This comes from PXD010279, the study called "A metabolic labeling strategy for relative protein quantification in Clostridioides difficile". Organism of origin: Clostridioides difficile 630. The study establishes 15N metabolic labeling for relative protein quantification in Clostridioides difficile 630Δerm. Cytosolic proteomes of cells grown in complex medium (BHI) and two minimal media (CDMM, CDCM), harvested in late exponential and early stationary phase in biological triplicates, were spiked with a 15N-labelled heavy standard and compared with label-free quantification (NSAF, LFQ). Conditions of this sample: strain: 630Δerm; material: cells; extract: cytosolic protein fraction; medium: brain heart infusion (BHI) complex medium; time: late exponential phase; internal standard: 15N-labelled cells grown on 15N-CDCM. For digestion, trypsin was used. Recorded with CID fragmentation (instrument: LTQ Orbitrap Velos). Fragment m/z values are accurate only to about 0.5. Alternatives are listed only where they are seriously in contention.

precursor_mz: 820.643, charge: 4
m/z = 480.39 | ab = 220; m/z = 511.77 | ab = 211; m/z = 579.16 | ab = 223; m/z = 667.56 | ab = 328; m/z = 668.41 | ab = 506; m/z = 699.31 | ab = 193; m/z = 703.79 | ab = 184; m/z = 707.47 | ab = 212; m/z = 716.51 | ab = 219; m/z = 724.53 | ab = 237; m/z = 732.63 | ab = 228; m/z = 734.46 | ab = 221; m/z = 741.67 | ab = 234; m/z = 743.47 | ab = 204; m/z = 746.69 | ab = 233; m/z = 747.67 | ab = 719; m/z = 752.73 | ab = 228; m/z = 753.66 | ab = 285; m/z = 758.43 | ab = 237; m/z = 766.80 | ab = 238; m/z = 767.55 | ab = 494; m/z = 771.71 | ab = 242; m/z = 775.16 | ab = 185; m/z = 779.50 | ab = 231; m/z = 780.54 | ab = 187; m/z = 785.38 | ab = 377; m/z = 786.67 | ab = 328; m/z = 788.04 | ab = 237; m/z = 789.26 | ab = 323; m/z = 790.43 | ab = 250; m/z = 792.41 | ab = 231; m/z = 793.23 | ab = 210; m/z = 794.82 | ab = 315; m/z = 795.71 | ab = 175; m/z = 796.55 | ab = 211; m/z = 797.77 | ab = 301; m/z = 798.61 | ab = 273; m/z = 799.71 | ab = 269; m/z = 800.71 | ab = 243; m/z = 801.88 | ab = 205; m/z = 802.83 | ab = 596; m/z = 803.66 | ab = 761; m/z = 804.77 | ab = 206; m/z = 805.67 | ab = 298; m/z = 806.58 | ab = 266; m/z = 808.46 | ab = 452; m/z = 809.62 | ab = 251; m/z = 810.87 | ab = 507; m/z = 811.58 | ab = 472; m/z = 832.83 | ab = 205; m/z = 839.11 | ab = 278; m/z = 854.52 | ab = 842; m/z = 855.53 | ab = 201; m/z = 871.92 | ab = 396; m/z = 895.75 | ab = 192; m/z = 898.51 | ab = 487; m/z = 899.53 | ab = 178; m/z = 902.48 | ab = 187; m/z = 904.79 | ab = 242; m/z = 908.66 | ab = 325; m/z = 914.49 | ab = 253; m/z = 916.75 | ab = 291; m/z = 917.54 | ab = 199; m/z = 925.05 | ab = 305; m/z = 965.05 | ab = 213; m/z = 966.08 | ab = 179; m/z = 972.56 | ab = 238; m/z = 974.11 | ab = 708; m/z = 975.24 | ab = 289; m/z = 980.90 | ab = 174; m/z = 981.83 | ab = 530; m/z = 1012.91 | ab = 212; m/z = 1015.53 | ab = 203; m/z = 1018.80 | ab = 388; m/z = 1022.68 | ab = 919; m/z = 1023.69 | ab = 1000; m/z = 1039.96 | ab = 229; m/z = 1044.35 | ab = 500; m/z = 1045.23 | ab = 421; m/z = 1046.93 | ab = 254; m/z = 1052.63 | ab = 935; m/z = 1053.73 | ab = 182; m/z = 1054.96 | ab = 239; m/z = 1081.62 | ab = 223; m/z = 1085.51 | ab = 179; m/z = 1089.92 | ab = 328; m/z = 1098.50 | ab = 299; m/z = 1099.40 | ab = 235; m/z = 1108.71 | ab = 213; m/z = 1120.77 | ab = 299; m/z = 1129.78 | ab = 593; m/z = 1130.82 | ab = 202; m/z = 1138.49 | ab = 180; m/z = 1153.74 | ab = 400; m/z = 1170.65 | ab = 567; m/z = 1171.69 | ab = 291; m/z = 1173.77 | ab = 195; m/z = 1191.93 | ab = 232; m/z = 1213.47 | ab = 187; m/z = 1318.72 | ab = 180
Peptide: LIGEKVDVPAPDVNTN(+0.98)GQIM(+15.99)SWMVDEYNK - 0.85 or LIGEKVDVPAPDVN(+0.98)TNGQIM(+15.99)SWMVDEYNK - 0.05
Formula: C143H223N35O49S2
Share of listed intensity explained: 26%
Bond coverage: 12 of 28
Order not fixed by the main ion series: G3-V8, P9-A10, P11-D12, N16-Q18, M20-W22, D25-K29
Fragment assignments (top candidate): y5 at 668.41 | y6 at 767.55 | y7 at 898.51 | y10 at 1318.72 | y16++ at 974.11 | y17++ at 1023.69 | y19++ at 1129.78 | y27+++ at 1018.80 | b8 at 854.52 | b10 at 1022.68 | b13++ at 667.56 | b14++ at 724.53 | b15++ at 775.16 | b18++ at 925.05 | b19++ at 981.83 | b22++ at 1191.93 | b8 iso1 at 855.53 | y7 iso1 at 899.53